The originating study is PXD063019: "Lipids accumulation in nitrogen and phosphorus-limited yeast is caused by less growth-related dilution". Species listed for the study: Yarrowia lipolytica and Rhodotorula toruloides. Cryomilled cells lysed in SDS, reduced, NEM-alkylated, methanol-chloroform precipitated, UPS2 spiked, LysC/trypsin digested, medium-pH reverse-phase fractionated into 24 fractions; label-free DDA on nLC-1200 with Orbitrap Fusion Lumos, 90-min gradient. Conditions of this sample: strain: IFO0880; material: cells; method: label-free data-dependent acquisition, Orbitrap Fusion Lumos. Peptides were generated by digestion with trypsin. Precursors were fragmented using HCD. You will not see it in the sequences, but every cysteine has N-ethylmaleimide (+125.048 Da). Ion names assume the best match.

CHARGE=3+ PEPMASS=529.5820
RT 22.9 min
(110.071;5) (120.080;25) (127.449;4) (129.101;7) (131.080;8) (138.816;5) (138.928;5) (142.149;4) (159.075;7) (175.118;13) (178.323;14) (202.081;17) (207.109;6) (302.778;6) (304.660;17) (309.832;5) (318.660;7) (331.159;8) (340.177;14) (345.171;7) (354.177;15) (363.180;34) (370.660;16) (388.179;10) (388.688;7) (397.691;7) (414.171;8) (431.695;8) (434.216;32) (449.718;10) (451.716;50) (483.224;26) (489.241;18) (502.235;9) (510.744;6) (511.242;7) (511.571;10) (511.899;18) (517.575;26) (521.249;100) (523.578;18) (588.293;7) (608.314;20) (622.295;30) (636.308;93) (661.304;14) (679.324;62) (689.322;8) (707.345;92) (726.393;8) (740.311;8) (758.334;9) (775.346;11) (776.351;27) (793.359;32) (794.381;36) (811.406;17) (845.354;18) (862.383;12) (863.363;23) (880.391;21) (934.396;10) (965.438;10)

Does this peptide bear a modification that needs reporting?
No.

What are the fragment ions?
175.118  y1
363.180  y3
434.216  y4
521.249  y5
622.295  y6
679.324  y7
793.359  y8
880.391  y9
489.241  b5
636.308  b6
318.660  b6++
707.345  b7
354.177  b7++
794.381  b8
397.691  b8++
965.438  b10
483.224  b10++
661.304  y7-H2O
331.159  y7-H2O++
775.346  y8-H2O
388.179  y8-H2O++
862.383  y9-H2O
863.363  y9-NH3
431.695  y9-H2O++
934.396  y10-NH3
345.171  b7-H2O++
388.688  b8-H2O++
608.314  a6
523.578  p-H2O+++
131.080  internal-AS-CO
159.075  internal-AS
202.081  internal-SN
120.080  imm(F)

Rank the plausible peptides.
SRASSFASNGTSAGMR
Probability correct: 99%
Alternatives: nothing close